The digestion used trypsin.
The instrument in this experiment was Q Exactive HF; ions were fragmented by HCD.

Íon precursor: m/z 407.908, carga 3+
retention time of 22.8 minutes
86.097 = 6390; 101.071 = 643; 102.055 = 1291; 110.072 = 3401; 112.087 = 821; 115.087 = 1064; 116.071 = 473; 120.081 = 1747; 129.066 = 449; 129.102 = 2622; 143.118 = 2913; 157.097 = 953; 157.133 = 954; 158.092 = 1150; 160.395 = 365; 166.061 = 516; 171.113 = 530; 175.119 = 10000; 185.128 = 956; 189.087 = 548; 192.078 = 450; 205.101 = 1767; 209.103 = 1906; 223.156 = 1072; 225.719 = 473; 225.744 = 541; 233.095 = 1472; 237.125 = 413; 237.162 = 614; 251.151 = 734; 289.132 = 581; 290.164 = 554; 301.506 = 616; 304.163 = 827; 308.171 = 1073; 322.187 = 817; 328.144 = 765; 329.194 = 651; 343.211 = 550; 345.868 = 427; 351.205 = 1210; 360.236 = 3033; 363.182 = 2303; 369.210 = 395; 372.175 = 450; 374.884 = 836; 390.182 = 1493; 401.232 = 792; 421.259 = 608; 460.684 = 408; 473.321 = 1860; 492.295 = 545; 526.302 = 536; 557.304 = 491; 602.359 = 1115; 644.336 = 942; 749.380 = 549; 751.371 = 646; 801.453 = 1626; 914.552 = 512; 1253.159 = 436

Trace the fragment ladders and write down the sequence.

Neutral mass 1220.702 Da (precursor m/z 407.908, 3+).

y series, C-terminal end first, starting from the mass of water plus a proton (19.018):
y1 175.119: +156.101 = R
y3 360.236: +185.117 = a gap consistent with G + K
y4 473.321: +113.085 = L/I
y5 602.359: +129.038 = E
y7 801.453: +199.094 = a gap consistent with A + Q
y8 914.552: +113.099 = L/I
Remainder from the last y ion to MH+: 307.16 = an unresolved gap

Beginning at a proton (1.007), read the b ions from the N-terminus:
b2 171.113: +170.106 = a gap consistent with A + V, or G + L/I
b3 308.171: +137.058 = H
b4 421.259: +113.088 = L/I
b5 492.295: +71.036 = A
b7 749.380: +257.085 = a gap consistent with C(+57.02) + P, or E + Q

Joining the ladders at b 492.295 and y 602.359: 128.06 = Q

From these steps alone: (170.106 Da)HLAQEL(185.117 Da)R. Mass does not tell L from I, so L stands for either.

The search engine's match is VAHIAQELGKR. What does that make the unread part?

VA weighs 170.106, for the gap of 170.106.
GK weighs 185.116, for the gap of 185.117.
Total: 1220.699 Da calculated, 1220.702 Da from the precursor.

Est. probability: 99%
Peak identities: y1 (175.119), imm(L/I) (86.097), imm(H) (110.072), y3 (360.236), a2 (143.118), int(AH) (209.103), y4 (473.321), y7 (801.453), imm(E) (102.055), y9+++ (351.205), y1-NH3 (158.092), y5 (602.359), b3 (308.171), int(HI-CO) (223.156), int(IA) (185.128), int(IA-CO) (157.133), y10+++ (374.884), imm(R-NH3) (112.087), int(AHI) (322.187), y7++ (401.232), int(HI) (251.151), imm(Q) (101.071), y4++ (237.162), b4 (421.259), b3-H2O (290.164), y3-NH3 (343.211), b7 (749.380), b5 (492.295), y9++ (526.302), b2 (171.113), y8 (914.552)